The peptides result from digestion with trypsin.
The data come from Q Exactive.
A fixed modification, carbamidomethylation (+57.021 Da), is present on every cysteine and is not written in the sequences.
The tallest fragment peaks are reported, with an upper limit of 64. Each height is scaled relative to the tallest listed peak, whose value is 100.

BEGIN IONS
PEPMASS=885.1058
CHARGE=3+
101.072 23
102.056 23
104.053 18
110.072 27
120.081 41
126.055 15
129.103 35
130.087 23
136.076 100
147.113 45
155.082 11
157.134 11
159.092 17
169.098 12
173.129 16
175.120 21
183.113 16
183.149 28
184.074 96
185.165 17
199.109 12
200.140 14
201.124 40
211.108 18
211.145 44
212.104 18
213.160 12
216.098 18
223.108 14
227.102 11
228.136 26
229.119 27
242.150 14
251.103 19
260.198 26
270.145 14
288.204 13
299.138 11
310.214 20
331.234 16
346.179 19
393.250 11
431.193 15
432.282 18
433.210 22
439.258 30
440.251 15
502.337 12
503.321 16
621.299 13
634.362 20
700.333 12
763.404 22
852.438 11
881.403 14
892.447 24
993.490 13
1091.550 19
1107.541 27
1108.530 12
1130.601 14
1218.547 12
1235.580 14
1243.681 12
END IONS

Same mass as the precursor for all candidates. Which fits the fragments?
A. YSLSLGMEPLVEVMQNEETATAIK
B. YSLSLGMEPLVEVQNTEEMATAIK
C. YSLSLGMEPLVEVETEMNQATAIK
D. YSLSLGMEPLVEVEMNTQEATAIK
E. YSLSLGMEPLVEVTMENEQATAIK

B

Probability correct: 99%
Interpreted peaks: 147.113 -> y(1) | 260.198 -> y(2) | 331.234 -> y(3) | 432.282 -> y(4) | 503.321 -> y(5) | 634.362 -> y(6) | 763.404 -> y(7) | 892.447 -> y(8) | 993.490 -> y(9) | 1107.541 -> y(10) | 1235.580 -> y(11) | 251.103 -> b(2) | 881.403 -> b(8) | 1091.550 -> b(10) | 129.103 -> y(1)-H2O | 130.087 -> y(1)-NH3 | 346.179 -> b(3)-H2O | 433.210 -> b(4)-H2O | 223.108 -> a(2) | 310.214 -> internal PLV | 439.258 -> internal EPLV | 101.072 -> Imm-Q | 102.056 -> Imm-E | 104.053 -> Imm-M | 136.076 -> Imm-Y